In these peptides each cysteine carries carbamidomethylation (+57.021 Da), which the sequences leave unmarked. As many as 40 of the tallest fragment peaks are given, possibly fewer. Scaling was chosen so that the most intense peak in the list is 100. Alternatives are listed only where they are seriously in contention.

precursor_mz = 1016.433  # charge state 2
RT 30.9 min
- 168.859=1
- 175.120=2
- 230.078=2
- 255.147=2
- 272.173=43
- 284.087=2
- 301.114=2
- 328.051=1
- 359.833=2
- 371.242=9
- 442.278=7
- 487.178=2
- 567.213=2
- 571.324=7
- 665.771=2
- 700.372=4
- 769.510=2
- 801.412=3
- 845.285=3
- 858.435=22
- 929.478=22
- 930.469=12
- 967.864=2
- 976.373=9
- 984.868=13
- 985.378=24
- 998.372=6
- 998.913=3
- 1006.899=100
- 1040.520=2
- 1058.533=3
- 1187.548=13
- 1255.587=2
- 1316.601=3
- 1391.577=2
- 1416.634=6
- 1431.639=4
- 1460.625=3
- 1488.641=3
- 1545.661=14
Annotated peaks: y1 (175.120), y2 (272.173), y3 (371.242), y4 (442.278), y5 (571.324), y6 (700.372), y7 (801.412), y8 (858.435), y9 (929.478), y10 (1058.533), y11 (1187.548), y14 (1416.634), y15 (1545.661), y2-NH3 (255.147), y10-H2O (1040.520), GGD internal (230.078), GEGG internal (301.114)
Proposed peptide: KAN(+0.98)DGEGGDEEAGTEEAVPR 70% / KANDGEGGDEEAGTEEAVPR via the M+1 peak 20%
From protein: Cdc42 effector protein 4 (CDC42EP4, Q9H3Q1)
Location: 146-165
Precursor neutral mass: 2030.851 Da

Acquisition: Source species: Homo sapiens. The protein sample was treated with trypsin for digestion. Which fragmentation method? HCD.